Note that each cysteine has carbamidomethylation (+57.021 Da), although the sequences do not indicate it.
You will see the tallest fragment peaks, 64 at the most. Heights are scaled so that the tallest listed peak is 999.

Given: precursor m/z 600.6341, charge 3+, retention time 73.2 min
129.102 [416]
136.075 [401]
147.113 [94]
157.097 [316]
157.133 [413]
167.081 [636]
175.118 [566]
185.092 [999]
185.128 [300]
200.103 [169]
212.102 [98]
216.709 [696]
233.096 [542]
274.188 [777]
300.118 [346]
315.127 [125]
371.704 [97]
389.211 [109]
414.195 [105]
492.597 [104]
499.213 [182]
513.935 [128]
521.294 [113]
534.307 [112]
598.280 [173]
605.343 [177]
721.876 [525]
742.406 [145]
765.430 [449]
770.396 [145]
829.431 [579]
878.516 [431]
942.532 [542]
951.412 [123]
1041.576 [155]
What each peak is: 175.118 is y1 +R; 274.188 is y2 +V; 534.307 is y4 +LM[+15.9949]; 605.343 is y5 +A; 742.406 is y6 +H; 371.704 is y6 2+; 829.431 is y7 +S; 942.532 is y8 +I; 1041.576 is y9 +V; 521.294 is y9 2+; 721.876 is y13 2+; 770.396 is y14 2+ +P; 513.935 is y14 3+; 598.280 is b11 2+; 765.430 is y7-CH4SO; 878.516 is y8-CH4SO; 233.096 is a2; 157.097 is int(PS-CO); 157.133 is int(AL-CO); 167.081 is int(PS-H2O); 185.092 is int(PS); 185.128 is int(AL); 200.103 is int(AQ); 300.118 is int(PSD); 315.127 is int(DAQ); 414.195 is int(DAQV); 499.213 is int(PSDAQ)
Sequence: EMPSDAQVISHALM[+15.9949]VR
Probability correct: 0.90
Modifications: oxidation on M14
Monoisotopic mass: 1798.8706 Da
Error: +5.5 ppm
Explained intensity: 82%
Backbone bonds with an ion: 10 of 15
From protein: Proline--tRNA ligase (proS, Q8DSJ9)
Residues: 13-28
Organism: Streptococcus mutans

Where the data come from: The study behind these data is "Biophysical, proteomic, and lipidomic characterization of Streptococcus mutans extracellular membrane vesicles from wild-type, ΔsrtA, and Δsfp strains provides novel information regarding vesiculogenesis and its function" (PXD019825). organism=Streptococcus mutans serotype C. The sample: material: cytoplasmic membrane; medium: Terleckyj defined medium; genotype: sfp deletion. enzyme=trypsin. What were the spectra measured on? Q Exactive HF.